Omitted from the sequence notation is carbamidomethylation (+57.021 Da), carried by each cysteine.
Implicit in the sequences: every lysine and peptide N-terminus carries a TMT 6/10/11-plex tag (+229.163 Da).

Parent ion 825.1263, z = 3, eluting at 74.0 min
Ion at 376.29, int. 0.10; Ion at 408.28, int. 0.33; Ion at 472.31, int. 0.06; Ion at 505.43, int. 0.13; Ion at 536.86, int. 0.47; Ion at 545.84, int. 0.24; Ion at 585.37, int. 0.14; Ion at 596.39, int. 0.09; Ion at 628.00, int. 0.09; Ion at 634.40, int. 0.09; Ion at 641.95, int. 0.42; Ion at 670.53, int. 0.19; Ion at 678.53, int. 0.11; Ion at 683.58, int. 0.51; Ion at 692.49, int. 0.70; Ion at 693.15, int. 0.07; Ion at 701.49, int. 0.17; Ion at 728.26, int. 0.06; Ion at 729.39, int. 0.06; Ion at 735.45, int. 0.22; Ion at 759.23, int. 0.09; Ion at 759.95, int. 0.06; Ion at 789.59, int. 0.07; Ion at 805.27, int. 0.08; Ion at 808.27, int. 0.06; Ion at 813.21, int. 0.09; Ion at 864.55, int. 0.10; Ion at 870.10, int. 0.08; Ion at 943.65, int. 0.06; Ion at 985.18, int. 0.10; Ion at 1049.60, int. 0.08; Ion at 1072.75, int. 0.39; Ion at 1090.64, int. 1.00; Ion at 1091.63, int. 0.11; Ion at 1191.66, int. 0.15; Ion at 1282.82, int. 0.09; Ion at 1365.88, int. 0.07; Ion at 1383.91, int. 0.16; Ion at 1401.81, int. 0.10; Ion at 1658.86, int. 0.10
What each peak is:
376.29,y1 +K
505.43,y2 +E
634.40,y3 +E
735.45,y4 +T
864.55,y5 +E
1090.64,y7 +PE
545.84,y7^2
1191.66,y8 +T
596.39,y8^2
1401.81,y10 +PL
701.49,y10^2
1658.86,y13 +GAE
408.28,b3^2 +KID
943.65,b5 +GA
472.31,b5^2
1072.75,b6 +E
536.86,b6^2
585.37,b7^2 +P
1282.82,b8 +L
641.95,b8^2
1383.91,b9 +T
692.49,b9^2
870.10,b12^2 +PEE
985.18,b14^2 +TE
1049.60,b15^2 +E
1365.88,b9-18
683.58,b2-17 or b9-18^2
1091.63,y7 iso1
Suggested sequence: KIDGAEPLTPEETEEK
Conf.: 0.99
Modified residues: only the fixed ones
Formula: C100[13C]12H184N21[15N]3O37
Precursor mass error: +0.1 ppm
Share of listed intensity explained: 86%
Backbone bonds with an ion: 11 of 15
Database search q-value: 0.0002
Measured neutral mass: 2472.357 Da
Stretches of unproven order: K1-D3, G4-A5, P10-E11

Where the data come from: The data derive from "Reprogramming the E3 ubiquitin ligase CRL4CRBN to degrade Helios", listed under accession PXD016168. Organism(s): Homo sapiens. Recorded for this sample: run type: fraction series; strain: Jurkat; material: cells; health: T-cell acute lymphoblastic leukemia cell line; time: 4 hours; tmt channels: vehicle (DMSO) x3, ALV1 1 µM, ALV2 1 µM; fraction: 22. The proteins underwent trypsin digestion. Acquisition details: instrument Orbitrap Fusion Lumos, fragmentation CID. Low-resolution MS/MS; allow 0.5 m/z on fragment masses.